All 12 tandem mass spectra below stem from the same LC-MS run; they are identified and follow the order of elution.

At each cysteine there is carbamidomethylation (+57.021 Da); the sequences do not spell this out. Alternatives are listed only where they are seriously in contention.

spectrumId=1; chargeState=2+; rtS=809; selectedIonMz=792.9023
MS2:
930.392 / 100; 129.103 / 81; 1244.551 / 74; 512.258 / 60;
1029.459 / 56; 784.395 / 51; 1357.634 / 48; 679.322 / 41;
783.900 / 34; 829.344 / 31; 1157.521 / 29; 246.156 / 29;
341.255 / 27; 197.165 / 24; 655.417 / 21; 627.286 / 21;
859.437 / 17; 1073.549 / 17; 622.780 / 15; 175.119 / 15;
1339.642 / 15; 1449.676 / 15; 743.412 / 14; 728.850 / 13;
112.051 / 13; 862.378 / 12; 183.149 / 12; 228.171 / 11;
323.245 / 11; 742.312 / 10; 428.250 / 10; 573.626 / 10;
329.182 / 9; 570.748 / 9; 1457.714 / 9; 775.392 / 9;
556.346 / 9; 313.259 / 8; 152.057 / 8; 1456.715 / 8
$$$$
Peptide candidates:
  KVLSQVTSDDHEAR (0.99)
Protein: Uncharacterized protein (GPY51_12595, A0A6L9JPF4); Taxon: Photorhabdus laumondii
Peak annotations: y1 = 175.119; b2 = 228.171; y2 = 246.156; a3 = 313.259; b3-H2O = 323.245; int. LSQ = 329.182; b3 = 341.255; int. VLSQ = 428.250; y4 = 512.258; b5 = 556.346; y10-NH3²⁺ = 570.748; y11²⁺ = 622.780; y5 = 627.286; b6 = 655.417; y12²⁺ = 679.322; y13²⁺ = 728.850; y6 = 742.312; precursor-H2O²⁺ = 783.900; precursor-NH3²⁺ = 784.395; y7 = 829.344; y8 = 930.392; y9 = 1029.459; b10 = 1073.549; y10 = 1157.521; y11 = 1244.551; b12 = 1339.642; y12 = 1357.634; y13 = 1456.715; y13 M+1 = 1457.714

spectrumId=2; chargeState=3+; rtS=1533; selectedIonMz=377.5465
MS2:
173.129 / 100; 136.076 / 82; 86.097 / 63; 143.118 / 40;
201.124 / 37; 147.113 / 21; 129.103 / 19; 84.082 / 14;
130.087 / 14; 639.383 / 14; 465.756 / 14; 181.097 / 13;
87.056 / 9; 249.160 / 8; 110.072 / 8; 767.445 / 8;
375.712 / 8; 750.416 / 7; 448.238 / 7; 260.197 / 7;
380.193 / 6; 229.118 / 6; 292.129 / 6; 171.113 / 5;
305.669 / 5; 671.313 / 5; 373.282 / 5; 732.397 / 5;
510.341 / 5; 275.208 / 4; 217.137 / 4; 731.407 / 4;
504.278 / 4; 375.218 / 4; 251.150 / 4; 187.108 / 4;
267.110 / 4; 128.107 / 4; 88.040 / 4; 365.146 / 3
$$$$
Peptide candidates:
  SLYQEHLLK (0.99)
Protein: AbiEi antitoxin C-terminal domain-containing protein (GPY51_22460, A0A6L9JQ91); Taxon: Photorhabdus laumondii
Peak annotations: K-NH3 immonium = 84.082; L/I immonium = 86.097; H immonium = 110.072; y1-H2O = 129.103; y1-NH3 = 130.087; Y immonium = 136.076; y1 = 147.113; a2 = 173.129; b2 = 201.124; int. HL = 251.150; y2 = 260.197; int. EH = 267.110; int. YQ = 292.129; y3 = 373.282; y6-H2O²⁺ = 375.218; y6-NH3²⁺ = 375.712; int. EHL = 380.193; y7²⁺ = 465.756; y4 = 510.341; y5 = 639.383; y6-NH3 = 750.416; y6 = 767.445

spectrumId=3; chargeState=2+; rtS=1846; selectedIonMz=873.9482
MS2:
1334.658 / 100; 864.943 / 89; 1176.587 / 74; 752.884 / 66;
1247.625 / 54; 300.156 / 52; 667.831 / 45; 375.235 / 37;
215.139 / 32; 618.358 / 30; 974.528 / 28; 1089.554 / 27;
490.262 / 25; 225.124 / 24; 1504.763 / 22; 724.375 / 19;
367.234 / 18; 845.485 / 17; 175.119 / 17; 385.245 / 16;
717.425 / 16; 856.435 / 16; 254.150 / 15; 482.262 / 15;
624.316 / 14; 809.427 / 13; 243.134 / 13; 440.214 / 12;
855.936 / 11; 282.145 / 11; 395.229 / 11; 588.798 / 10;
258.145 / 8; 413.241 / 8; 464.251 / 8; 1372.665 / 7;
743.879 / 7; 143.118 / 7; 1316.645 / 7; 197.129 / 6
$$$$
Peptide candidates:
  ELGLSASDEQVKDSIR (0.99)
Protein: Periplasmic chaperone PpiD (ppiD, A0A6L9JNT7); Taxon: Photorhabdus laumondii
Peak annotations: y1 = 175.119; a2 = 215.139; b2-H2O = 225.124; b2 = 243.134; int. GLS = 258.145; b3-H2O = 282.145; b3 = 300.156; y3 = 375.235; a4 = 385.245; b4-H2O = 395.229; b4 = 413.241; b5-H2O = 482.262; y4 = 490.262; y10²⁺ = 588.798; y5 = 618.358; y11²⁺ = 624.316; y12²⁺ = 667.831; y6 = 717.425; y13²⁺ = 724.375; y14-H2O²⁺ = 743.879; y14²⁺ = 752.884; y15²⁺ = 809.427; y7 = 845.485; precursor-H2O²⁺ = 864.943; y8 = 974.528; y9 = 1089.554; y10 = 1176.587; y11 = 1247.625; y12-H2O = 1316.645; y12 = 1334.658; b13 = 1372.665; y14 = 1504.763

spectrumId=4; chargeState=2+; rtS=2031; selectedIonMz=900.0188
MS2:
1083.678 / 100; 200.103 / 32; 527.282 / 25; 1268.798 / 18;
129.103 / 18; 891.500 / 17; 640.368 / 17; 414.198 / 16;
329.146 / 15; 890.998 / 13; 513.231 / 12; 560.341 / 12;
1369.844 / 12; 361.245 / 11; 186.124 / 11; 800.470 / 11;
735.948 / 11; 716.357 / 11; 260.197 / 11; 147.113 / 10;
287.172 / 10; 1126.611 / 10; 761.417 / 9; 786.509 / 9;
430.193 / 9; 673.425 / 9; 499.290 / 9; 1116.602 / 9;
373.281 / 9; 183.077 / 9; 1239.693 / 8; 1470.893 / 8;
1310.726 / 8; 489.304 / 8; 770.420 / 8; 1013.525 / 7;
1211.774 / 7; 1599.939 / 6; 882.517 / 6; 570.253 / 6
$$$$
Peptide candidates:
  AQETTGKPTVILAQTIK (0.99)
Protein: Pyruvate dehydrogenase E1 component (aceE, A0A6L9JKQ6); Taxon: Photorhabdus laumondii
Peak annotations: y1-H2O = 129.103; y1 = 147.113; b2-NH3 = 183.077; int. GK = 186.124; b2 = 200.103; y2 = 260.197; int. TGK = 287.172; b3 = 329.146; y3 = 361.245; b4 = 430.193; y4 = 489.304; b5-H2O = 513.231; y5 = 560.341; b6-H2O = 570.253; y6 = 673.425; b7 = 716.357; y14²⁺ = 735.948; b15-H2O²⁺ = 761.417; b15²⁺ = 770.420; y7 = 786.509; y15²⁺ = 800.470; precursor-NH3²⁺ = 891.500; b10 = 1013.525; y10 = 1083.678; b11 = 1126.611; y11 = 1211.774; b12 = 1239.693; y12 = 1268.798; b13 = 1310.726; y13 = 1369.844; y14 = 1470.893; y15 = 1599.939

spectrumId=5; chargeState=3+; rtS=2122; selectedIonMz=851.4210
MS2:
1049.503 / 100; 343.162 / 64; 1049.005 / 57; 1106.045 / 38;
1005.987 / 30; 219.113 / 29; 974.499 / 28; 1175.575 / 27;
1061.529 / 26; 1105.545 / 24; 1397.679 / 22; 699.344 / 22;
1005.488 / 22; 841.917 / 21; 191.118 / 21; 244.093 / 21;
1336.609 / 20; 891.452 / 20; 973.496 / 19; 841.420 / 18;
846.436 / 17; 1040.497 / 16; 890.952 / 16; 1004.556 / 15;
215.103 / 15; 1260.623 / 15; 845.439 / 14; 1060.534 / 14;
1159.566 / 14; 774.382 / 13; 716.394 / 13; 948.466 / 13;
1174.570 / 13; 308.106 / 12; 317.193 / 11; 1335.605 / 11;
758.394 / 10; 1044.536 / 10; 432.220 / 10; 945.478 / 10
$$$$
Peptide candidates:
  VDQLSNDVNAVHTDVQAAKDDAAR (0.99)
Protein: Major outer membrane lipoprotein Lpp (lpp, Q7N3U8); Taxon: Photorhabdus laumondii
Peak annotations: b2 = 215.103; int. DQ = 244.093; y3 = 317.193; b3 = 343.162; y4 = 432.220; y13²⁺ = 699.344; y16²⁺ = 841.420; y16²⁺ M+1 = 841.917; y17²⁺ = 890.952; y17²⁺ M+1 = 891.452; y9 = 945.478; y18²⁺ = 948.466; y19²⁺ = 1005.488; y19²⁺ M+1 = 1005.987; y20-NH3²⁺ = 1040.497; y10 = 1044.536; y20²⁺ = 1049.005; y20²⁺ M+1 = 1049.503; y21²⁺ = 1105.545; y21²⁺ M+1 = 1106.045; y11 = 1159.566; y12 = 1260.623; y13 = 1397.679
Probable second peptide in the scan: AFFCNSGAEANEAALK, 2+, precursor 850.39. Ions: b2 = 219.113; y7 = 716.394; y8 = 845.439; y10 = 973.496; y11 = 1060.534; y12 = 1174.570

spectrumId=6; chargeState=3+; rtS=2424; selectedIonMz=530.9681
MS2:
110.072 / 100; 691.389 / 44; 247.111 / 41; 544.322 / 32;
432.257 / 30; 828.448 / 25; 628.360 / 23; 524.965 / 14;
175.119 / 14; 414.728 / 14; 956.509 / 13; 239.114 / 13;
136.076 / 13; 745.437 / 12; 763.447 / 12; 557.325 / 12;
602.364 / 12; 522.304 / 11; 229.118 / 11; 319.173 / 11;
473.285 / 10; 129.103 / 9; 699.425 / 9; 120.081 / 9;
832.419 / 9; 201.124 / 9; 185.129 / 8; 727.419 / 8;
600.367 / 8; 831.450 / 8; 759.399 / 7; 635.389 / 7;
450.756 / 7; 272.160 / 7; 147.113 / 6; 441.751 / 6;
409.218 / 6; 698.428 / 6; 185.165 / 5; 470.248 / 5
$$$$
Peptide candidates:
  HTGLLLQHFAINAR (0.99)
Protein: Ribosomal RNA small subunit methyltransferase I (rsmI, A0A6L9JMC6); Taxon: Photorhabdus laumondii
Peak annotations: H immonium = 110.072; F immonium = 120.081; y1 = 175.119; int. AI = 185.129; b2 = 239.114; int. TGL = 272.160; b4 = 409.218; y7²⁺ = 414.728; b8-H2O²⁺ = 441.751; b8²⁺ = 450.756; y8-NH3²⁺ = 470.248; y4 = 473.285; b5 = 522.304; precursor-H2O³⁺ = 524.965; y5 = 544.322; b6 = 635.389; y6 = 691.389; y13²⁺ = 727.419; b7-H2O = 745.437; b7 = 763.447; y7 = 828.448; y8 = 956.509
Probable second peptide in the scan: RGVLMAMNDAVISGR, 3+, precursor 530.61. Ions: y3 = 319.173; y4 = 432.257; b5 = 557.325; y6 = 602.364; b6 = 628.360; b7 = 759.399

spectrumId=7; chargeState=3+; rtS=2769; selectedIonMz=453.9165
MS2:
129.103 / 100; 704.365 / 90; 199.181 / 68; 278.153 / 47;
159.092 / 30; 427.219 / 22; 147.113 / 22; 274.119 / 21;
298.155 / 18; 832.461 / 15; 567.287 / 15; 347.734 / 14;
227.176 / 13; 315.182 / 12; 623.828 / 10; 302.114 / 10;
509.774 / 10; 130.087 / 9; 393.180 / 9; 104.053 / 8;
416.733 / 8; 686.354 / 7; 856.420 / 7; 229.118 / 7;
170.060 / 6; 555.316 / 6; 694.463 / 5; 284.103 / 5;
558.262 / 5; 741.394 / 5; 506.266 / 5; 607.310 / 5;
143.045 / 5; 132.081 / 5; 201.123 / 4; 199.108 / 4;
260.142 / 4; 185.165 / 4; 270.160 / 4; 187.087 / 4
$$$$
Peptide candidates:
  LLDWKPTIDMK (0.99)
Protein: Bifunctional polymyxin resistance protein ArnA (arnA, Q7N3Q7); Taxon: Photorhabdus laumondii
Peak annotations: M immonium = 104.053; y1-H2O = 129.103; y1-NH3 = 130.087; y1 = 147.113; W immonium = 159.092; int. PT = 199.108; a2 = 199.181; int. LD-CO = 201.123; b2 = 227.176; int. LD = 229.118; y2-H2O = 260.142; int. DW-CO = 274.119; y2 = 278.153; int. DW = 302.114; int. WK = 315.182; y3 = 393.180; y7²⁺ = 416.733; int. PTID = 427.219; y4 = 506.266; y8²⁺ = 509.774; int. PTIDM = 558.262; y9²⁺ = 567.287; y5 = 607.310; y10²⁺ = 623.828; y6-H2O = 686.354; y6 = 704.365; y7 = 832.461

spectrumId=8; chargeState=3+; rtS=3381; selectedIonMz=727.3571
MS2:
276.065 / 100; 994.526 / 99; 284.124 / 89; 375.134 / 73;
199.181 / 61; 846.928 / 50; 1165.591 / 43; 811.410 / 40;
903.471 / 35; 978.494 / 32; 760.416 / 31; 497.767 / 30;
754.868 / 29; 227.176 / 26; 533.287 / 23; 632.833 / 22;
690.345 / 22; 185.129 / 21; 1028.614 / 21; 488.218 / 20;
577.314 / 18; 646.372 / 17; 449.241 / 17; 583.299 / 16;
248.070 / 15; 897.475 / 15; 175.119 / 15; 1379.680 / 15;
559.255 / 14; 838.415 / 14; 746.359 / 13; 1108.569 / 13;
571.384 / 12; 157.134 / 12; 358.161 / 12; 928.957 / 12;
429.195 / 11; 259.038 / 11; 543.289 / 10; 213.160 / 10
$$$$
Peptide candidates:
  DCVLALEDVGNPHNLGGIMR (0.99)
Protein: tRNA/rRNA methyltransferase (GPY51_11705, A0A6L9JNP8); Taxon: Photorhabdus laumondii
Peak annotations: int. LA-CO = 157.134; y1 = 175.119; int. LA = 185.129; int. VL = 213.160; a2 = 248.070; b2 = 276.065; int. LED = 358.161; b3 = 375.134; int. ALED = 429.195; y8²⁺ = 449.241; b4 = 488.218; y9²⁺ = 497.767; y5 = 533.287; b5 = 559.255; y11²⁺ = 583.299; y12²⁺ = 632.833; y6 = 646.372; y13²⁺ = 690.345; y14-NH3²⁺ = 746.359; y14²⁺ = 754.868; y7 = 760.416; y15²⁺ = 811.410; y16-NH3²⁺ = 838.415; y16²⁺ = 846.928; y8 = 897.475; y17²⁺ = 903.471; b18-H2O²⁺ = 928.957; y9 = 994.526; y10 = 1108.569; y11 = 1165.591; y13 = 1379.680

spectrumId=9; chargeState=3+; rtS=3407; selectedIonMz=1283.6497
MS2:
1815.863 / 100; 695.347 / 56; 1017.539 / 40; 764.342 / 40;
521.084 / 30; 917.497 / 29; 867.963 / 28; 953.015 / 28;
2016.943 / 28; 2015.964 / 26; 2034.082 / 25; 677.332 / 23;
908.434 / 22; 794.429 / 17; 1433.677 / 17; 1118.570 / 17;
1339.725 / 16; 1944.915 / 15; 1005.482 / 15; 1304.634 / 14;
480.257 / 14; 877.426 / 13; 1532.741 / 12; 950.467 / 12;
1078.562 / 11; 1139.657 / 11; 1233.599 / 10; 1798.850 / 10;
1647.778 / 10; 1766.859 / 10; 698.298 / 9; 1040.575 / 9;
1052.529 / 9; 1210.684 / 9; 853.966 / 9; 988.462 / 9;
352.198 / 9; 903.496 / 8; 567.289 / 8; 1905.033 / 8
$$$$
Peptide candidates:
  LTHQSQPGTKPIVAEFVAEPADVEADIQISTNKEDA (0.99)
Protein: Acetyl-coenzyme A carboxylase carboxyl transferase subunit beta (accD, Q7N2B5); Taxon: Photorhabdus laumondii
Peak annotations: b3 = 352.198; b4 = 480.257; b5 = 567.289; b6 = 695.347; y7 = 764.342; b15²⁺ = 794.429; b16²⁺ = 867.963; y8 = 877.426; y17²⁺ = 908.434; b17²⁺ = 917.497; b9 = 950.467; b18²⁺ = 953.015; y9-NH3 = 988.462; y9 = 1005.482; b19²⁺ = 1017.539; b10 = 1078.562; y10 = 1118.570; y11 = 1233.599; y12 = 1304.634; y13 = 1433.677; y14 = 1532.741; y15 = 1647.778; y17-NH3 = 1798.850; y17 = 1815.863; b18 = 1905.033; y18 = 1944.915; b19 = 2034.082

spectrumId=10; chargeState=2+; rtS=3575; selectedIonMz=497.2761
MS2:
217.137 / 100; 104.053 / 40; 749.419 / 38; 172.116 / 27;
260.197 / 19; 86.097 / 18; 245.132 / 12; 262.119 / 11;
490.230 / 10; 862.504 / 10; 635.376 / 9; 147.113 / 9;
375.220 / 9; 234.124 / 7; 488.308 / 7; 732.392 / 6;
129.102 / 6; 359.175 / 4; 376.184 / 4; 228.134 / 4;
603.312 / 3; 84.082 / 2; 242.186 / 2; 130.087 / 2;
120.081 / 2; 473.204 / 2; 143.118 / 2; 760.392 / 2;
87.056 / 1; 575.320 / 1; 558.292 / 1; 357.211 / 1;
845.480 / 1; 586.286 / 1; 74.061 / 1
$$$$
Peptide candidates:
  MINFLDLK (0.99)
Protein: Aminotransferase class V-fold PLP-dependent enzyme (GPY51_07080, A0A6L9JPI1); Taxon: Photorhabdus laumondii
Peak annotations: K-NH3 immonium = 84.082; L/I immonium = 86.097; N immonium = 87.056; M immonium = 104.053; F immonium = 120.081; y1-H2O = 129.102; y1-NH3 = 130.087; y1 = 147.113; a2 = 217.137; int. IN = 228.134; int. NF-CO = 234.124; y2-H2O = 242.186; b2 = 245.132; y2 = 260.197; int. NF = 262.119; y3-H2O = 357.211; b3 = 359.175; y3 = 375.220; int. FLD = 376.184; y4 = 488.308; int. NFLD = 490.230; y5 = 635.376; y6-NH3 = 732.392; y6 = 749.419; y7-NH3 = 845.480; y7 = 862.504

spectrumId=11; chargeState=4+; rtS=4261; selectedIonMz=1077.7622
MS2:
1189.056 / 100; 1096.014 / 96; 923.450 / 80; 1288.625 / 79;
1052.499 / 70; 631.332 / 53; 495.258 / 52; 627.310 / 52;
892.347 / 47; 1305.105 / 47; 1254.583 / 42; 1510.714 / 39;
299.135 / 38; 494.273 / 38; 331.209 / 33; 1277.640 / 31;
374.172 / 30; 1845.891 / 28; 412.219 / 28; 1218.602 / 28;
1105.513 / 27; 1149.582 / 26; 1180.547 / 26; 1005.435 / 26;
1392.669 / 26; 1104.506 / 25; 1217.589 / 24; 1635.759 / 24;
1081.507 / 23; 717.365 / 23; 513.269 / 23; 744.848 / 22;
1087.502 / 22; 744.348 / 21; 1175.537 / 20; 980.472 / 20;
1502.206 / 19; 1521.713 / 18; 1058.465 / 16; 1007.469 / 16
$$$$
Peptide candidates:
  VLPEFMGGSADLAPSNLTMWSGSNPLNEDQAGNYIHYGVR (0.90)
Protein: Transketolase (tkt, A0A6L9JJE9); Taxon: Photorhabdus laumondii
Peak annotations: int. PSN = 299.135; y3 = 331.209; int. PEF = 374.172; int. PSNL = 412.219; y4 = 494.273; int. PSNLT = 513.269; y5 = 631.332; b6 = 717.365; y16²⁺ = 923.450; y17²⁺ = 980.472; y27³⁺ = 1007.469; y19²⁺ = 1052.499; y20-NH3²⁺ = 1087.502; y20²⁺ = 1096.014; b11 = 1104.506; b11 M+1 = 1105.513; y10 = 1149.582; y21-NH3²⁺ = 1180.547; y21²⁺ = 1189.056; b12 = 1217.589; b12 M+1 = 1218.602; y22²⁺ = 1254.583; y11 = 1277.640; b13 = 1288.625; y23²⁺ = 1305.105; y12 = 1392.669; y27²⁺ = 1510.714; y13 = 1521.713; y14 = 1635.759; y16 = 1845.891

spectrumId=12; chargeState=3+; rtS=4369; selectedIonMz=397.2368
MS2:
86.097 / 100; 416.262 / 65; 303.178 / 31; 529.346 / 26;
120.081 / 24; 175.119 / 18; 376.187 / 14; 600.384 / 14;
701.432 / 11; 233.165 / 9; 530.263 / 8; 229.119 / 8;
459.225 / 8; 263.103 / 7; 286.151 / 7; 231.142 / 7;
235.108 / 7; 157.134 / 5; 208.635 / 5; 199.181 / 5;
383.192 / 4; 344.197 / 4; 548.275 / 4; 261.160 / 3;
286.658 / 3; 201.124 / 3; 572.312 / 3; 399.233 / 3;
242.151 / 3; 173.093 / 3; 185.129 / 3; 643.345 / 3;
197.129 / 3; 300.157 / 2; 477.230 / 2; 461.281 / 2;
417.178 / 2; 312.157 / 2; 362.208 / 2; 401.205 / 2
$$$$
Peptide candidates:
  LDFITALLQR (0.99)
Protein: 4-hydroxyphenylacetate 3-monooxygenase, oxygenase component (hpaB, A0A6L9JNE8); Taxon: Photorhabdus laumondii
Peak annotations: L/I immonium = 86.097; F immonium = 120.081; int. AL-CO = 157.134; int. TA = 173.093; y1 = 175.119; int. AL = 185.129; a2 = 201.124; y3²⁺ = 208.635; b2 = 229.119; int. FI-CO = 233.165; int. DF-CO = 235.108; int. LQ = 242.151; int. FI = 261.160; int. DF = 263.103; y2-NH3 = 286.151; y2 = 303.178; int. FIT-H2O = 344.197; int. FIT = 362.208; b3 = 376.187; y3-NH3 = 399.233; y3 = 416.262; int. DFIT = 477.230; y4 = 529.346; b5-H2O = 572.312; y5 = 600.384; b6-H2O = 643.345; y6 = 701.432

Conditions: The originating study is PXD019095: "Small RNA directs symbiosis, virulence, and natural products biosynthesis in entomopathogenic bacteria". Origin (species): Photorhabdus laumondii. Digestion was done with trypsin. Run on Q Exactive.